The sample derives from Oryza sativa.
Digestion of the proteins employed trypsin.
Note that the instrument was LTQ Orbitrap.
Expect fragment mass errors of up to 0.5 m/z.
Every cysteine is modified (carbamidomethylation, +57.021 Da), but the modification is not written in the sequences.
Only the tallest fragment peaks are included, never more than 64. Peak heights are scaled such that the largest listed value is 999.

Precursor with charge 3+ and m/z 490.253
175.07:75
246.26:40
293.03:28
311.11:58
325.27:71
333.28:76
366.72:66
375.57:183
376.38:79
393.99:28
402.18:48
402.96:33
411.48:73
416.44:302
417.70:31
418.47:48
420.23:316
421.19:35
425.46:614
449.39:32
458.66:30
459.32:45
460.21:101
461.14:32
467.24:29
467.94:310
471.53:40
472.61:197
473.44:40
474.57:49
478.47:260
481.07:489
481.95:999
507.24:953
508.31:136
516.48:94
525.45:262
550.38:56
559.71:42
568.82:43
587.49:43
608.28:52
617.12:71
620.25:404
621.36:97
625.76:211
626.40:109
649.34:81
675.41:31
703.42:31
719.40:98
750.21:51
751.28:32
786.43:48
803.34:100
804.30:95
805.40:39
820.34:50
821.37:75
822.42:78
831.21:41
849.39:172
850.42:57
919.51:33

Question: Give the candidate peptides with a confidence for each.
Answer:
#1 SMGHHVTVISSSAR: 99%

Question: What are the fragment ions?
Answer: 175.07 (y1) | 246.26 (y2) | 333.28 (y3) | 420.23 (y4) | 507.24 (y5) | 620.25 (y6) | 719.40 (y7) | 919.51 (y9) | 460.21 (y9^2) | 625.76 (y12^2) | 649.34 (b6) | 375.57 (b7^2) | 849.39 (b8) | 425.46 (b8^2) | 481.95 (b9^2) | 525.45 (b10^2) | 568.82 (b11^2) | 416.44 (b8-18^2) | 516.48 (b10-18^2) | 421.19 (y4 iso1) | 508.31 (y5 iso1) | 621.36 (y6 iso1) | 850.42 (b8 iso1)

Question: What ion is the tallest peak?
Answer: m/z 481.95 corresponds to b9^2, i.e. the first 9 residues (SMGHHVTVI), charge 2+.

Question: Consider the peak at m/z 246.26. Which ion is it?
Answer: That's y2 at m/z 246.26, in other words the last 2 residues (AR), charge 1+.